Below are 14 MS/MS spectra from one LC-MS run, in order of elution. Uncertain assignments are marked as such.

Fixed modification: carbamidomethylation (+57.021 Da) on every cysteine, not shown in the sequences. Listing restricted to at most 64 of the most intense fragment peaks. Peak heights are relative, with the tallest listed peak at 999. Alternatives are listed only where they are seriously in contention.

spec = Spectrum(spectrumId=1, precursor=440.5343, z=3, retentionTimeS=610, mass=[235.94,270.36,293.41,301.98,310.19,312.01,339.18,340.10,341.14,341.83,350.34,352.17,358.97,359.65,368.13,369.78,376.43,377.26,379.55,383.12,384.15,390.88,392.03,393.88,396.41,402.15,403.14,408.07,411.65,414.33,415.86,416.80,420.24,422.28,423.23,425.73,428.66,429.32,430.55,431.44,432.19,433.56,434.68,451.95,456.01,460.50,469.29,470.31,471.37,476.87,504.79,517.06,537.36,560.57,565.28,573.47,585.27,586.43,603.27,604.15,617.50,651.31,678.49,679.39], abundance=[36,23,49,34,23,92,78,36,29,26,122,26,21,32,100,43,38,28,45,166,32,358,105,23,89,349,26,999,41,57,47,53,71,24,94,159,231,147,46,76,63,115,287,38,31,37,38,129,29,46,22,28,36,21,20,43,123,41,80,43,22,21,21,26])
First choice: LRS(ph)PSNDSAHR, highly likely, 90% or LRSPS(ph)NDSAHR, less likely, 5%
Same sequence; the site is what is uncertain.
Backbone bonds with an ion: 5 of 10; Neutral mass: 1318.581 Da; Residues the ladder does not order: L1-S5, H10-R11
Fragment matches, taking the likeliest candidate: 408.07 prec-H3PO4 3+, 434.68 prec-H2O 3+, 383.12 y3, 425.73 b7 2+, 470.31 y4, 585.27 y5, 350.34 y6 2+, 368.13 b6 2+, 312.01 y2, 339.18 b3-H3PO4, 586.43 y5 M+1, 384.15 y3 M+1, 471.37 y4 M+1

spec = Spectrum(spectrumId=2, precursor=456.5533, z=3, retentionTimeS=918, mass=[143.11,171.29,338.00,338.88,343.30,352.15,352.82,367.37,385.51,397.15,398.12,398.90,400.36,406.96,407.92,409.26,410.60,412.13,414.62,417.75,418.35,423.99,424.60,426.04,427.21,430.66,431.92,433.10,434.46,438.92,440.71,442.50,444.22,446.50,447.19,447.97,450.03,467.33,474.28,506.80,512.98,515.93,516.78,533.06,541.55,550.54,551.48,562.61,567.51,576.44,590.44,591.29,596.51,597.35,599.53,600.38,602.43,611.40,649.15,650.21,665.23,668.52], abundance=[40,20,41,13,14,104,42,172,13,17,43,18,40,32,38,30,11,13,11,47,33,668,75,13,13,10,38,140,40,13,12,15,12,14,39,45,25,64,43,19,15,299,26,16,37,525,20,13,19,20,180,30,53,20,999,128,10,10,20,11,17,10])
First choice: AVS(ph)PTETKPTEK, almost certain, 99%
Backbone bonds with an ion: 6 of 11; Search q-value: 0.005; Neutral mass: 1366.638 Da; Residues the ladder does not order: T5-E6, T7-K8, P9-K12
Fragment matches: 599.53 y10 2+, 423.99 prec-H3PO4 3+, 550.54 y10-H3PO4 2+, 515.93 y9 2+, 590.44 y10-H2O 2+, 367.37 y10-H3PO4 3+, 433.10 y11 3+, 352.15 y6 2+, 467.33 y8 2+, 474.28 y4, 338.00 b3, 143.11 a2, 447.19 b9-H3PO4 2+, 171.29 b2

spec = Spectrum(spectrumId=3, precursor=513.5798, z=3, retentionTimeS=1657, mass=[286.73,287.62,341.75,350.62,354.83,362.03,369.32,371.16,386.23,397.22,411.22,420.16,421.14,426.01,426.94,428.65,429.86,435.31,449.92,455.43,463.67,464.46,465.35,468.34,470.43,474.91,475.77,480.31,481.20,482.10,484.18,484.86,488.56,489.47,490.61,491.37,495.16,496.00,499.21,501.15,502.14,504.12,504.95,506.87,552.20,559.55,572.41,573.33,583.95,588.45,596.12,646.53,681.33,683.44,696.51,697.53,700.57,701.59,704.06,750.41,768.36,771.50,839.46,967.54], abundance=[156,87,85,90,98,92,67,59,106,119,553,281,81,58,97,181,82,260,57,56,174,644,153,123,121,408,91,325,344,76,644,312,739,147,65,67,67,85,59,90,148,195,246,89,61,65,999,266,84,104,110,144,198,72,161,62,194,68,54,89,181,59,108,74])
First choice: S(ph)REDLSAQPVQTK, highly likely, 95%
Backbone bonds with an ion: 5 of 12; Neutral mass: 1537.718 Da; Residues the ladder does not order: S1-L5, P9-Q11, T12-K13
Fragment matches: 572.41 y5, 484.18 b8 2+, 411.22 b7-H2O 2+, 481.20 prec-H3PO4 3+, 420.16 b7 2+, 573.33 y5 M+1, 435.31 b8-H3PO4 2+, 681.33 b5, 700.57 y6, 768.36 b6, 286.73 y5 2+, 646.53 b11 2+, 839.46 b7, 386.23 y7 2+, 967.54 b8, 683.44 y6-NH3, 701.59 y6 M+1, 371.16 b7-H3PO4 2+, 771.50 y7

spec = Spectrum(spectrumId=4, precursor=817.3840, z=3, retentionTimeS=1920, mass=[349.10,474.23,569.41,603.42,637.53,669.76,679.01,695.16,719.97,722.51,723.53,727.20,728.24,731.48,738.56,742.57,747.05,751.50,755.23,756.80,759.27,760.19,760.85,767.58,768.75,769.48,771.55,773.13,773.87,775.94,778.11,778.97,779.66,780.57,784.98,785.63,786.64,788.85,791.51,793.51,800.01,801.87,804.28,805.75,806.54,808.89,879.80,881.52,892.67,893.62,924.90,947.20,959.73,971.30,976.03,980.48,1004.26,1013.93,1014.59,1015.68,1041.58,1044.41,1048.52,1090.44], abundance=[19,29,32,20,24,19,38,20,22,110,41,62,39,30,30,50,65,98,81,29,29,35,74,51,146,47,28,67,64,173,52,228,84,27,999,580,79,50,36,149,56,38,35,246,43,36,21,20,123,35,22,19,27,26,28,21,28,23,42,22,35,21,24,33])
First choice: LGTGGGGS(ph)PDKSPSAQELKEQGNR, highly likely, 85% or none of these, less likely, 15%
Backbone bonds with an ion: 7 of 23; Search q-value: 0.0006; Neutral mass: 2449.130 Da; Residues the ladder does not order: G2-G7, P9-K11, P13-L18, K19-E20, Q21-R24
Fragment matches: 784.98 prec-H3PO4 3+, 892.67 y16 2+, 722.51 y13 2+, 779.66 y23 3+, 755.23 b17-H3PO4 2+ or y22-NH3 3+, 679.01 y12 2+, 569.41 b8-H3PO4, 731.48 y6, 474.23 y4, 976.03 y17 2+

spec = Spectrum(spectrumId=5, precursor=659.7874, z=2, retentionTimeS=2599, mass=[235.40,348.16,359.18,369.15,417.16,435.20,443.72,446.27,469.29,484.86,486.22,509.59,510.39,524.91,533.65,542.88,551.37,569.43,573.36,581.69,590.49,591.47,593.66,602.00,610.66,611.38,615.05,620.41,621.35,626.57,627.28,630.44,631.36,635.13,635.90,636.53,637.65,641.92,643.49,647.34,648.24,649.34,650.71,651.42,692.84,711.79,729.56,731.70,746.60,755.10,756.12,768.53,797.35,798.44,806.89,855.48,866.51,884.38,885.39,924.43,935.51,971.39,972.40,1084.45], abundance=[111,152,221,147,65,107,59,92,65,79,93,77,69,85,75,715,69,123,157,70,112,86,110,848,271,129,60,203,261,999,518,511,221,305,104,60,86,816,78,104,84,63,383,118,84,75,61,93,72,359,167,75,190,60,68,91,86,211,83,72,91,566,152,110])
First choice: SFISSS(ph)PSSPSR, highly likely, 95%
Backbone bonds with an ion: 7 of 11; Neutral mass: 1317.560 Da; Residues the ladder does not order: S1-F2, P7-S8, P10-R12
Fragment matches: 542.88 y10 2+, 971.39 y9, 630.44 y6, 650.71 prec-H2O 2+, 631.36 y6 M+1, 359.18 y3, 884.38 y8, 797.35 y7, 348.16 b3, 972.40 y9 M+1, 1084.45 y10, 435.20 b4, 486.22 y9 2+, 446.27 y4, 885.39 y8 M+1, 417.16 b4-H2O, 798.44 y7 M+1

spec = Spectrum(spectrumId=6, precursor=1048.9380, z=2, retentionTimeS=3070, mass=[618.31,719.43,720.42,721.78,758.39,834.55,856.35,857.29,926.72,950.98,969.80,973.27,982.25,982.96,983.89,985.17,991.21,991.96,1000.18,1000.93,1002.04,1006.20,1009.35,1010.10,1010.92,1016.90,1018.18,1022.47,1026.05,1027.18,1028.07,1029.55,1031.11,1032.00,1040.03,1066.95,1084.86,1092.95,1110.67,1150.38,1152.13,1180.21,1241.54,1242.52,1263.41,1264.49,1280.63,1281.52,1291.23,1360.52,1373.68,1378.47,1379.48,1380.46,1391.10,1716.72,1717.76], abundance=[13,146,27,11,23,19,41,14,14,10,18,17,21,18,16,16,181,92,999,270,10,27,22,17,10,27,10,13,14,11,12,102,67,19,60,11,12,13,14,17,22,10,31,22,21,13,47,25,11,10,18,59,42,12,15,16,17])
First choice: RGS(ph)GSSEDMYLDTPTSASR, about even, 50% or RGSGSS(ph)EDMYLDTPTSASR, less likely, 20% or RGSGS(ph)SEDMYLDTPTSASR, less likely, 20%
Same sequence; the site is what is uncertain.
Neutral mass: 2095.861 Da
Fragment matches, taking the likeliest candidate: 1000.18 prec-H3PO4 2+, 719.43 y7, 1040.03 prec-H2O 2+, 1378.47 b12, 1280.63 b12-H3PO4, 1379.48 b12 M+1, 856.35 b8, 1241.54 y11, 720.42 y7 M+1, 1281.52 b12-H3PO4 M+1, 758.39 b8-H3PO4, 1242.52 y11 M+1, 1263.41 b11, 857.29 b8 M+1, 1264.49 b11 M+1

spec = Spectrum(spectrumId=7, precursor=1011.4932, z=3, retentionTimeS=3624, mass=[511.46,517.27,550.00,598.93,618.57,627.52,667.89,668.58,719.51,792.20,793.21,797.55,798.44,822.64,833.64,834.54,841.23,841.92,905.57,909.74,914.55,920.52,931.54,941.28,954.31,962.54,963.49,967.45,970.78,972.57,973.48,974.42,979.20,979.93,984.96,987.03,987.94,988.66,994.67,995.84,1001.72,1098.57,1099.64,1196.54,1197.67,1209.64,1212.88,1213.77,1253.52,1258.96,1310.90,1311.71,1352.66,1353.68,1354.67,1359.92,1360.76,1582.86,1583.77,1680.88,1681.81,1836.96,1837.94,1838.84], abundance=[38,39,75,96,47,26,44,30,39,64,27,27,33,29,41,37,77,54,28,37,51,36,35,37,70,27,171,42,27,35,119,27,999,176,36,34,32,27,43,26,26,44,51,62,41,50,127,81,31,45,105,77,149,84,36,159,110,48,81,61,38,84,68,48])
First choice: RSDSAPPSPVSATVPEEEPPAPRS(ph)PVPAK, almost certain, 99%
Backbone bonds with an ion: 10 of 28; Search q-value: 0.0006; Neutral mass: 3031.458 Da; Residues the ladder does not order: R1-A5, P6-S8, P9-V10, S11-V14, P20-A21, P22-S24, P25-V26, P27-K29
Fragment matches: 979.20 prec-H3PO4 3+, 1359.92 b26 2+, 1352.66 b14, 1212.88 b24-H3PO4 2+, 1310.90 b26-H3PO4 2+, 598.93 y11 2+, 1353.68 b14 M+1, 1836.96 b18, 1583.77 y14, 550.00 y11-H3PO4 2+, 1837.94 b18 M+1, 1196.54 y11, 1680.88 y15, 914.55 y8-NH3, 1099.64 y10, 1209.64 y24-H3PO4 2+, 1582.86 y15-H3PO4, 667.89 b14-H2O 2+, 994.67 b10, 1197.67 y11 M+1, 833.64 y8-H3PO4, 517.27 b5, 511.46 y5, 1681.81 y15 M+1, 931.54 y8, 798.44 b8, 1001.72 y10-H3PO4, 995.84 b10 M+1

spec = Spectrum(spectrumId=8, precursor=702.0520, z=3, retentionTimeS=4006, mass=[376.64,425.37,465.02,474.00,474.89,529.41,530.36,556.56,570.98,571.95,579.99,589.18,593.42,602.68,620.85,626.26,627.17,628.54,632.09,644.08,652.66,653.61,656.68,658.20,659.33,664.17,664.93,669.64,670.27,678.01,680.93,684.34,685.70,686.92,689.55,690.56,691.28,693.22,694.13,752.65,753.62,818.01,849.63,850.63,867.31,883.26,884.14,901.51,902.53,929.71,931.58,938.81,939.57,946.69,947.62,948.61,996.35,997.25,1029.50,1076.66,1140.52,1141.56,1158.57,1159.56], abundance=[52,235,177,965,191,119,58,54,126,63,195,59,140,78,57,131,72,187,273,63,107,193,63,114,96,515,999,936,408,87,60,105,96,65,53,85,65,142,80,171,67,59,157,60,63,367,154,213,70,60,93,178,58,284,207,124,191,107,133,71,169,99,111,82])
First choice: IPEPSS(ph)PIKEPPPVLAKPK, more likely than not, 75% or IPEPS(ph)SPIKEPPPVLAKPK, less likely, 25%
Same sequence; the site is what is uncertain.
Neutral mass: 2103.134 Da
Fragment matches, taking the likeliest candidate: 474.00 y9 2+, 669.64 prec-H3PO4 3+, 883.26 y16 2+, 946.69 y9, 632.09 y17 3+ or y18-H3PO4 3+, 425.37 y4-H2O or y8 2+, 901.51 b8, 579.99 b10 2+, 996.35 y18 2+, 628.54 b11 2+, 752.65 y7, 849.63 y8, 593.42 b6-H3PO4 or y11-H2O 2+, 1029.50 b9, 570.98 b10-H2O 2+, 529.41 y10-H2O 2+, 1158.57 b10, 1159.56 b10 M+1, 602.68 y11 2+, 902.53 b8 M+1, 753.62 y7 M+1, 691.28 b6, 867.31 b16 2+, 850.63 y8 M+1, 818.01 b16-H3PO4 2+

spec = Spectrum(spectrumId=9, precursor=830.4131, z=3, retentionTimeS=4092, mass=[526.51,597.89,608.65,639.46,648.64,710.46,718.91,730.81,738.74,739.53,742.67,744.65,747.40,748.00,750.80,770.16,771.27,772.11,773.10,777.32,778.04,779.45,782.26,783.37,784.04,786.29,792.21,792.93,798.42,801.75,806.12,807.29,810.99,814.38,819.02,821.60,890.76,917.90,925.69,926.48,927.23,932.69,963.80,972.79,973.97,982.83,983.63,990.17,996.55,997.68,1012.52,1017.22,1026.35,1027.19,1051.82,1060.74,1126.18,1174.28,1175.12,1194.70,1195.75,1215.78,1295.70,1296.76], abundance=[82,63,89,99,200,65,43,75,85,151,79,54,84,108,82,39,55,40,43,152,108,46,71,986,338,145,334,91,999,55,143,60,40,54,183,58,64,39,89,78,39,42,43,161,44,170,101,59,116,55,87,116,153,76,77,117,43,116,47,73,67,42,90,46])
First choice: AAPPRPGTFTPTPSVSSQALSS(ph)PR, more likely than not, 75% or AAPPRPGTFTPTPSVSSQALS(ph)SPR, less likely, 15%
Same sequence; the site is what is uncertain.
Neutral mass: 2488.217 Da
Fragment matches, taking the likeliest candidate: 783.37 b16 2+ or y22 3+, 648.64 y12 2+, 982.83 b20 2+, 1026.35 b21 2+, 739.53 b15 2+, 1060.74 b22-H3PO4 2+, 996.55 b10, 1174.28 y22 2+, 1017.22 b21-H2O 2+, 639.46 y5, 1295.70 y12, 925.69 y8, 1012.52 y9, 747.40 y14 2+, 526.51 y4, 750.80 y21 3+ or y22-H3PO4 3+, 1194.70 b12, 1195.75 b12 M+1, 710.46 y6, 890.76 b18 2+, 597.89 b12 2+, 997.68 b10 M+1, 1296.76 y12 M+1

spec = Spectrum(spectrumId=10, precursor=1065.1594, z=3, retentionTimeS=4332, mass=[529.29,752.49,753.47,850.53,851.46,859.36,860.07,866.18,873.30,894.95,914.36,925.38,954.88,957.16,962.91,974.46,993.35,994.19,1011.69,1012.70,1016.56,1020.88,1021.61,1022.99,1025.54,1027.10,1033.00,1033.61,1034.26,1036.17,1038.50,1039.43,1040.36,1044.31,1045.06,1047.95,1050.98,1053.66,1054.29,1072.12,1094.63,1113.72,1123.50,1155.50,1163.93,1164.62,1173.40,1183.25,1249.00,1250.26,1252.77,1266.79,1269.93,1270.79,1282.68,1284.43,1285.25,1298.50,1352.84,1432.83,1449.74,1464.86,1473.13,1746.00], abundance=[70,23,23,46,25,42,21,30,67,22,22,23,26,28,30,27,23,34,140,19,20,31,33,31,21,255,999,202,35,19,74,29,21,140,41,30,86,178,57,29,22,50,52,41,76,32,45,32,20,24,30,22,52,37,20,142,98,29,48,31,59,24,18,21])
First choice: (pyro)-QVM(ox)GPSGPGFHGNVVSGHPASAATTPGS(ph)PSLGR, more likely than not, 80% or none of these, less likely, 20%
Neutral mass: 3192.456 Da
Fragment matches: 1027.10 b22-H2O 2+, 1284.43 b28-H3PO4 2+, 1050.98 y22 2+, 529.29 y5, 1449.74 y15, 1123.50 y11, 1269.93 y26 2+, 1352.84 y14, 850.53 y8, 851.46 y8 M+1, 752.49 y8-H3PO4, 1094.63 b11, 1025.54 y11-H3PO4

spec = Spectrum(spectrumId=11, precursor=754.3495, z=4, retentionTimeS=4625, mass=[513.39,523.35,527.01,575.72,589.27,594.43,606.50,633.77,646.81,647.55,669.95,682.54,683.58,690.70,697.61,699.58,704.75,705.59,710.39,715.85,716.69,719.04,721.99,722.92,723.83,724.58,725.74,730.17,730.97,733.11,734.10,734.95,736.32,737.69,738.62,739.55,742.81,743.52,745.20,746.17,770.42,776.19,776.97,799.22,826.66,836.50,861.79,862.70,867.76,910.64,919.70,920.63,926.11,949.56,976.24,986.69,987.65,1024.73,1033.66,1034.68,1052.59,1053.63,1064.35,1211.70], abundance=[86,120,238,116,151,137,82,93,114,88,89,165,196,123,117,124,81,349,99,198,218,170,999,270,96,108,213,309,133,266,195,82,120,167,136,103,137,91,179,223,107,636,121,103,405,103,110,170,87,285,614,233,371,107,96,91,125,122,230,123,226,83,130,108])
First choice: KST(ph)PPSSAIDIDATGLDAEENDIPANHR, less likely, 30% or KS(ph)TPPSSAIDIDATGLDAEENDIPANHR, less likely, 20% or KSTPPS(ph)SAIDIDATGLDAEENDIPANHR, less likely, 20% or KSTPPSS(ph)AIDIDATGLDAEENDIPANHR, less likely, 15%
Same sequence; the site is what is uncertain.
Neutral mass: 3013.369 Da
Fragment matches, taking the likeliest candidate: 776.19 y14 2+, 919.70 y17 2+, 826.66 y15 2+ or b17-H3PO4 2+, 730.17 prec-H3PO4 4+, 733.11 b14 2+, 1033.66 y19 2+, 682.54 b13 2+, 594.43 y5, 1064.35 b10, 646.81 b12 2+, 949.56 b9, 836.50 b8, 976.24 y18 2+

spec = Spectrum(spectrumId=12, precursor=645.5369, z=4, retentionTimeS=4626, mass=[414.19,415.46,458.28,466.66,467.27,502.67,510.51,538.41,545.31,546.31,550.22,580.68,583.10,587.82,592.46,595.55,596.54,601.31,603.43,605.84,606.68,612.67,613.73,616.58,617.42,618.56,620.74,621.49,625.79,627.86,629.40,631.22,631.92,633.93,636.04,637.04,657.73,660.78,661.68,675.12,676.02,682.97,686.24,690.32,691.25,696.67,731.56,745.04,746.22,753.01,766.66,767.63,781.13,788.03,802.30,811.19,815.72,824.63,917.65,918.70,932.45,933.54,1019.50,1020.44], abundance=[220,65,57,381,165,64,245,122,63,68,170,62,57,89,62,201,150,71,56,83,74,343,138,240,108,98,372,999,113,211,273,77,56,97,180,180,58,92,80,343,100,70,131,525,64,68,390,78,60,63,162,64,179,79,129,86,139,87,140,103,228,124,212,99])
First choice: RSTS(ph)PHDVDLCLVSPCEFSHR, more likely than not, 70% or RS(ph)TSPHDVDLCLVSPCEFSHR, less likely, 15% or RST(ph)SPHDVDLCLVSPCEFSHR, less likely, 10%
Same sequence; the site is what is uncertain.
Neutral mass: 2578.118 Da
Fragment matches, taking the likeliest candidate: 621.49 prec-H3PO4 4+, 690.32 y17 3+, 731.56 b12 2+, 466.66 y7 2+, 675.12 b11 2+ or y5, 510.51 y8 2+, 616.58 y10 2+, 932.45 y7, 414.19 b4-H3PO4, 1019.50 y8, 781.13 b13 2+, 917.65 y15 2+, 933.54 y7 M+1, 538.41 b9 2+, 625.79 b11-H3PO4 2+, 1020.44 y8 M+1, 824.63 b14 2+, 546.31 y4, 753.01 y12 2+

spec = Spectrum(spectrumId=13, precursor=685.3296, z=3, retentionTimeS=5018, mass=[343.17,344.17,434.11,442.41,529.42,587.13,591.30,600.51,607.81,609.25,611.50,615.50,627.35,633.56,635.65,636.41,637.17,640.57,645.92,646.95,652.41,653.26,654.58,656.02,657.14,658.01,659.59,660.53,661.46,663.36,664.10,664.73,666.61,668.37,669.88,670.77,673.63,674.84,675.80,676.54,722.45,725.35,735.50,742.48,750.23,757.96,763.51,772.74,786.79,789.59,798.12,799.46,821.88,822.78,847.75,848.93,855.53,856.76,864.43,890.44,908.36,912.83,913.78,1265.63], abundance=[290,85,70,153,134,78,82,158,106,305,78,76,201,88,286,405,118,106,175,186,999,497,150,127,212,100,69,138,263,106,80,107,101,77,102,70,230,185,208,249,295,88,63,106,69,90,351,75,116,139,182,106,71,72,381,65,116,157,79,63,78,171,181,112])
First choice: LVQAAQMLQS(ph)DPYSVPAR, highly likely, 95%
Backbone bonds with an ion: 9 of 17; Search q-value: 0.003; Neutral mass: 2052.967 Da; Residues the ladder does not order: L1-A4, Q9-D11, P12-Y13, P16-R18
Fragment matches: 652.41 prec-H3PO4 3+, 847.75 b15-H2O 2+, 763.51 b13 2+, 722.45 y12 2+, 343.17 y3, 657.14 y11 2+, 600.51 y10 2+, 442.41 y4, 789.59 y7, 529.42 y5, 786.79 y13 2+, 855.53 b8, 1265.63 b11, 607.81 y11-H3PO4 2+, 742.48 b7, 757.96 b14-H3PO4 2+, 633.56 b11 2+, 725.35 b7-NH3, 611.50 b6, 772.74 y14-H3PO4 2+, 821.88 y14 2+

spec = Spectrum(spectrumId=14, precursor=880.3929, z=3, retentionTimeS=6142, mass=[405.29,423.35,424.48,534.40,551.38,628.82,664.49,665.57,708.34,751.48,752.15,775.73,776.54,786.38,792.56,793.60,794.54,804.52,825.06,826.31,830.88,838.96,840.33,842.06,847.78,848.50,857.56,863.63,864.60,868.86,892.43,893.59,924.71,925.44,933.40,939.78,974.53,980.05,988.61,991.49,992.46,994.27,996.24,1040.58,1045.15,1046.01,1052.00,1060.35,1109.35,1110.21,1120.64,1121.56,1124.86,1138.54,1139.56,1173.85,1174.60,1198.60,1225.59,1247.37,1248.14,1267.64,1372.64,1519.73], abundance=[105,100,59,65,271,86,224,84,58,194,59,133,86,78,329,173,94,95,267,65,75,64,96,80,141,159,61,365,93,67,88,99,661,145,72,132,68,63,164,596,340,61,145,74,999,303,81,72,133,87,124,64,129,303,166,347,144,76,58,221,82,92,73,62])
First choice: (pyro)-QAQRGSS(ph)NVFSM(ox)FEQAQIQEFK, more likely than not, 70% or (pyro)-QAQRGS(ph)SNVFSM(ox)FEQAQIQEFK, less likely, 25%
Same sequence; the site is what is uncertain.
Neutral mass: 2638.157 Da
Fragment matches, taking the likeliest candidate: 1045.15 b18 2+, 924.71 b16 2+, 991.49 b9, 863.63 y7, 1173.85 b20 2+, 992.46 b9 M+1, 792.56 y6, 1138.54 b10, 551.38 y4, 825.06 b14 2+ or y13 2+, 664.49 y5, 1247.37 b21 2+, 751.48 y12 2+ or b13-H2O 2+, 793.60 y6 M+1, 1139.56 b10 M+1, 988.61 b17 2+, 996.24 b18-H3PO4 2+, 847.78 prec-H3PO4 3+, 1109.35 b19 2+, 939.78 b17-H3PO4 2+, 1124.86 b20-H3PO4 2+, 1120.64 y9, 405.29 y3-H2O, 423.35 y3, 893.59 b9-H3PO4, 864.60 y7 M+1, 1267.64 y10, 892.43 b8, 665.57 y5 M+1, 1040.58 b10-H3PO4, 1372.64 b12, 1060.35 b19-H3PO4 2+, 534.40 y4-NH3, 1519.73 b13, 1225.59 b11

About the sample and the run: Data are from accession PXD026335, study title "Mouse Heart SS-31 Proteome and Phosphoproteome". Organism of origin: Mus musculus. Sample conditions: material: heart; extract: phosphopeptide enrichment (Fe-IMAC); method: LTQ Orbitrap Velos, CID ion trap MS/MS. Proteins were proteolysed with trypsin. Precursors were fragmented using CID. Fragment masses are of low resolution, good to about 0.5 m/z.